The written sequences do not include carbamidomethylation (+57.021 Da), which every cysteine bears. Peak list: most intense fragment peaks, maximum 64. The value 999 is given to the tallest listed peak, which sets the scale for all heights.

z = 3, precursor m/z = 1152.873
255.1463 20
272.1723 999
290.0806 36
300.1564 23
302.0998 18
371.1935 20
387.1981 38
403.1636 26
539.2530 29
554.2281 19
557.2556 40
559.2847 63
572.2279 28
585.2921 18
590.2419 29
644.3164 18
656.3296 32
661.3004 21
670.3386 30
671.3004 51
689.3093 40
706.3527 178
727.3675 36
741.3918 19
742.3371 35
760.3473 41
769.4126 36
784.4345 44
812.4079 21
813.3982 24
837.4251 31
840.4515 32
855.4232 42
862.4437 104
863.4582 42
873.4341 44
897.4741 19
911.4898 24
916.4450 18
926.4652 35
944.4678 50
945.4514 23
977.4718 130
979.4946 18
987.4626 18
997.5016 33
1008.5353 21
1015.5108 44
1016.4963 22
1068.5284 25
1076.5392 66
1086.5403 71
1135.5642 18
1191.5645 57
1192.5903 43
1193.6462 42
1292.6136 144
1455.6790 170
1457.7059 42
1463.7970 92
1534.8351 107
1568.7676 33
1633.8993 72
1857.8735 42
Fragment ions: 272.1723 [y2 +PR] | 387.1981 [y3 +D] | 559.2847 [y5 +TA] | 706.3527 [y6 +F] | 862.4437 [y8 +GV] | 977.4718 [y9 +D] | 1076.5392 [y10 +V] | 1191.5645 [y11 +D] | 1292.6136 [y12 +T] | 1455.6790 [y13 +Y] | 1568.7676 [y14 +I] | 590.2419 [b7] | 689.3093 [b8 +V] | 760.3473 [b9 +A] | 873.4341 [b10 +L] | 944.4678 [b11 +A] | 1015.5108 [b12 +A] | 1086.5403 [b13 +A] | 255.1463 [y2-NH3] | 572.2279 [b7-H2O] | 671.3004 [b8-H2O] | 742.3371 [b9-H2O] | 855.4232 [b10-H2O] | 926.4652 [b11-H2O] | 997.5016 [b12-H2O] | 1068.5284 [b13-H2O] | 290.0806 [int. CE] | 300.1564 [int. ALD] | 302.0998 [int. DAD] | 371.1935 [int. AALD] | 403.1636 [int. CEI]
Candidate: GGSDTTAVALAAALDADVCEIYTDVDGVFTADPR (confidence 0.99)
Modified residues: only the fixed ones
Elemental formula: C147H230N38O56S
Cleavages seen: 18 of 33
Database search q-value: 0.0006
Protein: Aspartokinase (ask1, A0ABY3Z3I3)
Location: 152-185
Organism: Streptomyces rimosus
Measured neutral mass: 3455.597 Da

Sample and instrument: The sample derives from Streptomyces rimosus subsp. rimosus. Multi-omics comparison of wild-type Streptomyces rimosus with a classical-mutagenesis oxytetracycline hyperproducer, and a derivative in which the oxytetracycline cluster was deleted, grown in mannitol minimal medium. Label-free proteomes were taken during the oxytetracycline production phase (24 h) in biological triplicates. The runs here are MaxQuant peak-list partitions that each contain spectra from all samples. Recorded for this sample: material: cells. Proteolysis was carried out with trypsin. The instrument in this experiment was Q Exactive HF. Note that fragments of known charge are reported as if singly charged.